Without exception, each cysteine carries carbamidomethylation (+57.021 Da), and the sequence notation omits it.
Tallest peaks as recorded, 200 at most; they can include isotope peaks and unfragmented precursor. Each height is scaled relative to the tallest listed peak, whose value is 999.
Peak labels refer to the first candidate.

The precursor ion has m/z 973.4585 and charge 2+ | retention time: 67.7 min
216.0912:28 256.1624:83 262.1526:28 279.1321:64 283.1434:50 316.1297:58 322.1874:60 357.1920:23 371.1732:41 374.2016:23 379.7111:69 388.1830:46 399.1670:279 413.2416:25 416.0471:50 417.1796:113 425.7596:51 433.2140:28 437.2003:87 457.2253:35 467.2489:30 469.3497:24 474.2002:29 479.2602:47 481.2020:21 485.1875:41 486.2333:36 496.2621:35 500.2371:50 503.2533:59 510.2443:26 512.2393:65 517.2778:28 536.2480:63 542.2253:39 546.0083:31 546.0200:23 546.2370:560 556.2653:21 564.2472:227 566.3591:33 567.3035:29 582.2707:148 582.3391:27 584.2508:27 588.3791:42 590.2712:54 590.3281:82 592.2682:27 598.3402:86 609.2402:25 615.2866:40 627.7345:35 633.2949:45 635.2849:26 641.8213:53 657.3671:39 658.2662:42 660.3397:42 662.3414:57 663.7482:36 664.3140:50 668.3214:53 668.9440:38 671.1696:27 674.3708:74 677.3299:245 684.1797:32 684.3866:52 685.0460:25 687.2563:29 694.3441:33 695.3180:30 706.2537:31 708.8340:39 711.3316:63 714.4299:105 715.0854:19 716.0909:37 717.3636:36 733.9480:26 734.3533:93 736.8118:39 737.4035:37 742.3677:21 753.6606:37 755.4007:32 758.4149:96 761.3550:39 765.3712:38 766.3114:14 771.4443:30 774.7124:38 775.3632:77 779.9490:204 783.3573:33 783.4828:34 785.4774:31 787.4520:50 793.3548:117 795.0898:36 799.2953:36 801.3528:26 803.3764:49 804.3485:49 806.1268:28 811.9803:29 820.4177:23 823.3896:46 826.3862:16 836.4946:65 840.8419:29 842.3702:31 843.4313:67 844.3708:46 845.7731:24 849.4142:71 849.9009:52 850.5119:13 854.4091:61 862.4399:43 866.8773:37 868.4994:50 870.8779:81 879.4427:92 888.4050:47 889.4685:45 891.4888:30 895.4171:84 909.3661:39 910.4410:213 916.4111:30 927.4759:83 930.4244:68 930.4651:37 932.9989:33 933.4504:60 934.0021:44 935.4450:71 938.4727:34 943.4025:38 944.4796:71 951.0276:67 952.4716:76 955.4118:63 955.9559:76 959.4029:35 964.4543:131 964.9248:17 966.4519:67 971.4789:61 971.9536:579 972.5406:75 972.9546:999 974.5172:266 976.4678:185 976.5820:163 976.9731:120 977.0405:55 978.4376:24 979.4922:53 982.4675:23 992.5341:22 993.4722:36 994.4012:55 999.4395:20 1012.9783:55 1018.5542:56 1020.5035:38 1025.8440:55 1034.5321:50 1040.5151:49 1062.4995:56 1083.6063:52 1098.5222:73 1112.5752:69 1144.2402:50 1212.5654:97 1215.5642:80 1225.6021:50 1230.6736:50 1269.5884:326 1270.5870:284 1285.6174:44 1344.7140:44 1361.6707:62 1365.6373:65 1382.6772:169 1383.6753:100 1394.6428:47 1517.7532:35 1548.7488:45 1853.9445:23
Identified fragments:
* 322.19 = y2
* 582.27 = y4
* 910.44 = y7
* 1098.52 = y9
* 1212.57 = y10
* 1269.59 = y11
* 1382.68 = y12
* 765.37 = y13++
* 316.13 = b3
* 417.18 = b4
* 564.25 = b5
* 677.33 = b6
* 734.35 = b7
* 993.47 = y8-H2O
* 1365.64 = y12-NH3
* 399.17 = b4-H2O
* 546.24 = b5-H2O
* 964.45 = parent-H2O++
* 1270.59 = y11 isotope
* 1383.68 = y12 isotope
Assignment: [+26.0157]-MASTFIGNSTSIQEMFR
Conf.: probable, 90%
Runners-up: n/a
Calculated monoisotopic mass: 1944.9074 Da | Mass error: -2.5 ppm | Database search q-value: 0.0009

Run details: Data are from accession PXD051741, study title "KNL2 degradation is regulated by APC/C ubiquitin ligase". The sample material stems from Arabidopsis thaliana. Experimental condition: extract: IgG bead affinity purification, in-gel tryptic digest. Proteolysis was carried out with trypsin. Instrument = maXis.